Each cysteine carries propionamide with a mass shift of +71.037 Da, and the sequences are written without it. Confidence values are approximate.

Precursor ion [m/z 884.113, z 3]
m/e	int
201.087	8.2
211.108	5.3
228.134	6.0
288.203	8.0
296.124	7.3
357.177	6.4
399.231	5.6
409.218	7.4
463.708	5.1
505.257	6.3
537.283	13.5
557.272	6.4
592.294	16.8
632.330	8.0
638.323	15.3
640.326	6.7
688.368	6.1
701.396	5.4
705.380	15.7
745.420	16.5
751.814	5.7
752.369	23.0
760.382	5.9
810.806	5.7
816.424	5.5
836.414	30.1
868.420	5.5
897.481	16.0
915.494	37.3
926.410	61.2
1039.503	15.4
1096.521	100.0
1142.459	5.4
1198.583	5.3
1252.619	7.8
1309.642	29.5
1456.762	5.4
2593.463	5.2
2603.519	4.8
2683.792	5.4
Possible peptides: {"ELGAFGLQVPSELGGVGLCNTQYAR": "99%"}
Modified residues: only the fixed ones
Backbone bonds with an ion: 12 of 24
Protein match: Very long-chain specific acyl-CoA dehydrogenase, mitochondrial (ACADVL, P49748)
Observed mass: 2649.317 Da
Residues whose order the peaks leave open: E1-L7, P10-L13, G15-V16, Y23-R25
Identified fragments: {"internal-QV": 228.134, "internal-ELGG": 357.177, "y3": 409.218, "y7^2": 463.708, "y4": 537.283, "b6-H2O": 557.272, "y5": 638.323, "b7": 688.368, "y6": 752.369, "b8": 816.424, "y16^2": 868.420, "b9-H2O": 897.481, "b9": 915.494, "y7": 926.410, "y8": 1039.503, "y9": 1096.521, "y11": 1252.619, "y12": 1309.642}

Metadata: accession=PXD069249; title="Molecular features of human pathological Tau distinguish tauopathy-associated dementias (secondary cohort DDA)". The biological source of the sample is Homo sapiens. The peptides result from digestion with trypsin. Instrument used: Q Exactive HF. Fragmentation used: HCD.